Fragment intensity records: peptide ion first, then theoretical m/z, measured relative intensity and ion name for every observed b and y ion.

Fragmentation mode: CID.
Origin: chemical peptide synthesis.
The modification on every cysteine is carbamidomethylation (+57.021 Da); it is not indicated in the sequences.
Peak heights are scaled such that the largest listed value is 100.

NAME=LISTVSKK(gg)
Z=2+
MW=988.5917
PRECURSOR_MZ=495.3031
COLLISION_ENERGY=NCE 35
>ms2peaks
227.175/25.0 <b2+>
261.156/5.0 <y1+>
314.207/6.0 <b3+>
365.229/3.0 <b7++>
382.219/8.0 <y6++>
389.251/6.0 <y2+>
415.255/2.0 <b4+>
438.761/8.0 <y7++>
476.283/46.0 <y3+>
514.324/7.0 <b5+>
575.351/12.0 <y4+>
601.356/1.0 <b6+>
676.399/11.0 <y5+>
763.431/100.0 <y6+>
876.515/1.0 <y7+>

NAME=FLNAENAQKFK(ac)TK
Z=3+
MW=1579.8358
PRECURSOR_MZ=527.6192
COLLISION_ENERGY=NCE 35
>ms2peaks
261.160/7.0 <b2+>
375.203/1.0 <b3+>
503.788/1.0 <y8++>
568.309/4.0 <y9++>
603.828/9.0 <y10++>
660.849/100.0 <y11++>
717.872/7.0 <b12++>

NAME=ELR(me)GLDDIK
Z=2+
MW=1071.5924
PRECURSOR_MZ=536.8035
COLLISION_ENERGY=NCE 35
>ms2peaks
243.134/1.0 <b2+>
260.197/44.0 <y2+>
375.224/9.0 <y3+>
472.282/17.0 <y8++>
660.356/2.0 <y6+>
698.383/13.0 <b6+>
813.410/100.0 <b7+>
926.494/14.0 <b8+>

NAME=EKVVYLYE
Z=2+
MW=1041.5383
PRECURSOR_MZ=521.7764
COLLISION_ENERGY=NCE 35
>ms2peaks
148.060/7.0 <y1+>
258.145/10.0 <b2+>
310.176/1.0 <b5++>
311.124/83.0 <y2+>
357.213/15.0 <b3+>
424.208/40.0 <y3+>
448.250/20.0 <b7++>
456.282/53.0 <b4+>
457.255/18.0 <y7++>
587.271/100.0 <y4+>
619.345/15.0 <b5+>
686.340/8.0 <y5+>
732.429/24.0 <b6+>
785.408/11.0 <y6+>
895.492/33.0 <b7+>